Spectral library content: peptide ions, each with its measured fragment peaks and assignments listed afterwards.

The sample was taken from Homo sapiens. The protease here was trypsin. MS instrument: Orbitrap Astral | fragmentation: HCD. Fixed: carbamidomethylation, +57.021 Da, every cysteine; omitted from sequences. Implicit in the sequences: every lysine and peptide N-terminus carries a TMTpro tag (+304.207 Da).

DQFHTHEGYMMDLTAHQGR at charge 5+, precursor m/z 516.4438
> 110.071 ... 524 = H immonium
> 120.081 ... 136 = F immonium
> 136.075 ... 476 = Y immonium
> 187.089 ... 116
> 230.169 ... 104
> 235.092 ... 110
> 239.113 ... 96 = int(HT)
> 247.074 ... 176 = int(MD)
> 357.853 ... 86
> 360.199 ... 247 = y3
> 376.250 ... 155
> 390.193 ... 88
> 391.239 ... 166
> 391.717 ... 158 = y7 2+
> 412.762 ... 92
> 419.542 ... 105 = b8 3+
> 420.244 ... 176 = b1
> 449.228 ... 281 = y8 2+
> 451.326 ... 86
> 461.301 ... 174
> 479.267 ... 999
> 485.265 ... 189
> 492.275 ... 105
> 494.272 ... 87
> 497.257 ... 257 = y4
> 512.768 ... 123
> 535.768 ... 191 = b6 2+
> 551.292 ... 174
> 568.292 ... 187 = y5
> 600.293 ... 110 = b7 2+
> 628.800 ... 363 = b8 2+
> 661.624 ... 98
> 669.341 ... 410 = y6
> 687.326 ... 102
> 695.371 ... 113 = b3
> 696.335 ... 189
> 710.331 ... 187 = b9 2+
> 782.423 ... 134 = y7
> 897.461 ... 143 = y8
> 1028.495 ... 89 = y9
Confidence: 99%

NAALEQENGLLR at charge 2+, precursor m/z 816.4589
> 112.087 ... 127 = R-NH3 immonium
> 175.119 ... 563 = y1
> 230.171 ... 135
> 233.181 ... 203
> 271.176 ... 169 = y2-NH3
> 305.214 ... 168 = cleaved tag
> 419.259 ... 230 = b1
> 483.197 ... 115
> 490.293 ... 358 = b2
> 507.217 ... 102
> 512.212 ... 118
> 533.342 ... 119 = a3
> 561.332 ... 438 = b3
> 572.353 ... 214 = y5
> 589.192 ... 114
> 613.762 ... 130
> 616.318 ... 145
> 674.410 ... 298 = b4
> 690.355 ... 126
> 701.393 ... 158 = y6
> 725.322 ... 104
> 747.421 ... 122
> 803.459 ... 198 = b5
> 829.448 ... 353 = y7
> 931.534 ... 124 = b6
> 958.492 ... 177 = y8
> 1039.413 ... 118
> 1071.599 ... 114 = y9
> 1142.611 ... 145 = y10
> 1213.644 ... 240 = y11
> 1230.613 ... 103
> 1238.519 ... 113
> 1399.732 ... 167
> 1457.764 ... 300 = b11
> 1469.756 ... 256
> 1470.767 ... 999
> 1473.784 ... 362
> 1474.777 ... 480
> 1475.803 ... 439
> 1476.783 ... 724
Confidence: 99%

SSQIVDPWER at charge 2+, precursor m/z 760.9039
> 110.072 ... 77
> 158.092 ... 95 = y1-NH3
> 175.119 ... 224 = y1
> 214.157 ... 40
> 284.141 ... 75 = int(PW)
> 303.197 ... 37
> 359.708 ... 38
> 392.250 ... 76 = b1
> 409.270 ... 36
> 413.179 ... 90 = int(PWE)
> 450.783 ... 49
> 451.320 ... 58
> 452.248 ... 39
> 520.317 ... 61
> 529.301 ... 41
> 587.292 ... 999 = y4
> 593.033 ... 41
> 607.337 ... 72 = b3
> 635.270 ... 54
> 648.380 ... 40
> 685.354 ... 41
> 702.310 ... 38 = y5
> 715.375 ... 46
> 751.900 ... 56 = parent-H2O 2+
> 753.369 ... 64
> 782.851 ... 42
> 808.383 ... 72
> 899.449 ... 61
> 934.523 ... 97 = b6
> 956.483 ... 46
> 1024.555 ... 47
> 1192.609 ... 57
> 1270.604 ... 56
> 1288.628 ... 53
> 1308.718 ... 38
> 1340.120 ... 146
> 1343.221 ... 55
> 1348.645 ... 58
> 1394.690 ... 36
> 1478.130 ... 178
Confidence: 98%